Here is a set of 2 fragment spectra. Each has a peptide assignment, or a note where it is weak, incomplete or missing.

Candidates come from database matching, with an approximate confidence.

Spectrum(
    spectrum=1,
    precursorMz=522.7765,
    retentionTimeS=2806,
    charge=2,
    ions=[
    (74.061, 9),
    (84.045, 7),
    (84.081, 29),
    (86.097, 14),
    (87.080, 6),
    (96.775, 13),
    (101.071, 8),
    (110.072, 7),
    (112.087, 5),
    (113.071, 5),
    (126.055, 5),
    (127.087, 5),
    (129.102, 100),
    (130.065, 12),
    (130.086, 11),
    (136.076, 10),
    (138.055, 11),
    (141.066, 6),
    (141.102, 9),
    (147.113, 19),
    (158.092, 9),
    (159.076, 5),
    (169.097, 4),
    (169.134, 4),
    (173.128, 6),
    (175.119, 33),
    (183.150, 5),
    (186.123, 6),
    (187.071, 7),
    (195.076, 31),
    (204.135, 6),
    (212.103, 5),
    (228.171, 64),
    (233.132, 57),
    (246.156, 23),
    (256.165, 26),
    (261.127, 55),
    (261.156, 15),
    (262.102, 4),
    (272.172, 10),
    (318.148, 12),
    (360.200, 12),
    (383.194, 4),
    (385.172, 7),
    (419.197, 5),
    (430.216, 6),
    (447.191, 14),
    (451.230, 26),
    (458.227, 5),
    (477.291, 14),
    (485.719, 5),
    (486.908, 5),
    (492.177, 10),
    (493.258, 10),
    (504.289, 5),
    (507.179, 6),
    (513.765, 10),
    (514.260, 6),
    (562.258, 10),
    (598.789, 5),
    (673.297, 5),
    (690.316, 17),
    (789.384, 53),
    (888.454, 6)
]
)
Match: [Carbamidomethyl]-VVVQSDQGR
Confidence: 80%
Other possibilities: n/a
Interpreted peaks:
ion	m/z
y1	175.119
y3	360.200
y5	562.258
y6	690.316
y7	789.384
y8	888.454
b2	256.165
y1-NH3	158.092
a1	129.102
a2	228.171
parent-H2O++	513.765
parent-NH3++	514.260
Q-NH3 immonium	84.045
Q immonium	101.071
R-NH3 immonium	112.087

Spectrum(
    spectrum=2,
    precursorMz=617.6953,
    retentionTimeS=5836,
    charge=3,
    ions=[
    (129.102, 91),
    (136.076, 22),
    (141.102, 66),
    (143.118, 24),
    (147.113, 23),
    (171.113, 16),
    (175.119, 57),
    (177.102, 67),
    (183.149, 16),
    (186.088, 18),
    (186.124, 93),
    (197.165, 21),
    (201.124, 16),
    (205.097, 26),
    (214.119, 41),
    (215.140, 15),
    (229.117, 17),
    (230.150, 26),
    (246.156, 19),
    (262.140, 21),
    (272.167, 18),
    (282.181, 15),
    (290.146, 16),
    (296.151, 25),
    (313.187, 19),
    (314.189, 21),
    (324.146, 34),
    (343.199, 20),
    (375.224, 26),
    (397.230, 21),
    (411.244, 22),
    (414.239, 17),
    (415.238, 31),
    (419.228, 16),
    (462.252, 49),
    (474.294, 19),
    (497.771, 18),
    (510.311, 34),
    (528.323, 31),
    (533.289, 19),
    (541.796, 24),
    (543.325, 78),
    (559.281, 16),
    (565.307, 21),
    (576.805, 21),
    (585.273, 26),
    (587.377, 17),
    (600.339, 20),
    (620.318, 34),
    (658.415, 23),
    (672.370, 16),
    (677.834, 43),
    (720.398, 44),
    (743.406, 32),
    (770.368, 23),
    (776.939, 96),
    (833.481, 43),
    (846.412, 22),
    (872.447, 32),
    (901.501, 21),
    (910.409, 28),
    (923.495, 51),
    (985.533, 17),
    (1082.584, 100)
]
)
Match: K[Carbamidomethyl]LIGATKPLEAEPGTIR
Confidence: 50%
Other possibilities: [Carbamidomethyl]-KLIGATKPLEAEPGTIR 40%
The doubt is over which residue is modified.
Interpreted peaks for the leading candidate:
ion	m/z
y1	175.119
y5	543.325
y5++	272.167
y6	672.370
y7	743.406
y8	872.447
y9	985.533
y10	1082.584
y10++	541.796
y14++	720.398
y15++	776.939
y16++	833.481
y3-H2O++	186.124
b2-NH3	282.181
b2-H2O++	141.102
internal IGAT	343.199

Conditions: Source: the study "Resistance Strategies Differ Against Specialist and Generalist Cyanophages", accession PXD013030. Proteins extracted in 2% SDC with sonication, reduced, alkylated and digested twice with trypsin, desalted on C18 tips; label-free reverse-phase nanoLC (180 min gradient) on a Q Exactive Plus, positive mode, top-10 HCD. Recorded for this sample: organism: Synechococcus; treatment: cyanophage infection. The protease used was trypsin. Precursor fragmentation: HCD.